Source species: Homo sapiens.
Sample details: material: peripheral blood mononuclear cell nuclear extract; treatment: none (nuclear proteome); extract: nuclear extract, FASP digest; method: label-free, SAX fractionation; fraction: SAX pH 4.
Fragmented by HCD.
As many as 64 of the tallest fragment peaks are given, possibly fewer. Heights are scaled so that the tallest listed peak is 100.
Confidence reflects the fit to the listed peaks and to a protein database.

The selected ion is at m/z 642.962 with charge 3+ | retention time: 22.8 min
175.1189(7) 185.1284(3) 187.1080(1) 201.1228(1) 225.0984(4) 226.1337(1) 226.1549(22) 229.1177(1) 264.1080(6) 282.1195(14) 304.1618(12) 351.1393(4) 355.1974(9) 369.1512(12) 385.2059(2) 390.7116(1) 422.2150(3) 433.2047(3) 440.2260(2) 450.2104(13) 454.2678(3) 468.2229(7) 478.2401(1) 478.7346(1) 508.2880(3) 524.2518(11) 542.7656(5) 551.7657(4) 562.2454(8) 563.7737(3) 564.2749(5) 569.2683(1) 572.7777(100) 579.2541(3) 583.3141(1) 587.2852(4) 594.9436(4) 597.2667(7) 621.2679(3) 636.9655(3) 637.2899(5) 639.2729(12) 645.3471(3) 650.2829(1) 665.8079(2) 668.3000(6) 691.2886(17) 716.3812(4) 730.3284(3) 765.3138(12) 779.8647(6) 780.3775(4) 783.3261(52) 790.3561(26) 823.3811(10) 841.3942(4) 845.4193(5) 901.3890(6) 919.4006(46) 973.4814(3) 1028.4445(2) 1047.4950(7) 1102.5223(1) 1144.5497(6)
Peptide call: SGHSVEADPKEVEEEER - 99%
Calculated mass: 1925.8603 Da
From protein: Biorientation of chromosomes in cell division protein 1-like 1 (BOD1L1, Q8NFC6)
Position in protein: 2750-2766
Order not shown by the fragments: S1-G2
Peak labels:
- y1+, 175.1189
- int. SV, 187.1080
- int. VE-CO, 201.1228
- int. HS, 225.0984
- int. PK, 226.1549
- int. VE, 229.1177
- b3-H2O+, 264.1080
- b3+, 282.1195
- y2+, 304.1618
- b4-H2O+, 351.1393
- int. PKE, 355.1974
- b4+, 369.1512
- y3+, 433.2047
- a5+, 440.2260
- b5-H2O+, 450.2104
- int. PKEV, 454.2678
- b5+, 468.2229
- y8++, 524.2518
- y4+, 562.2454
- y9-H2O++, 563.7737
- a6+, 569.2683
- y9++, 572.7777
- b6-H2O+, 579.2541
- y15+++, 594.9436
- b6+, 597.2667
- precursor-NH3+++, 637.2899
- b7-H2O+, 650.2829
- y11++, 665.8079
- b7+, 668.3000
- y5+, 691.2886
- y12++, 730.3284
- b8-H2O+, 765.3138
- y13++, 779.8647
- b8+, 783.3261
- y6+, 790.3561
- y14++, 823.3811
- y7-H2O+, 901.3890
- y7+, 919.4006
- y8+, 1047.4950
- y9+, 1144.5497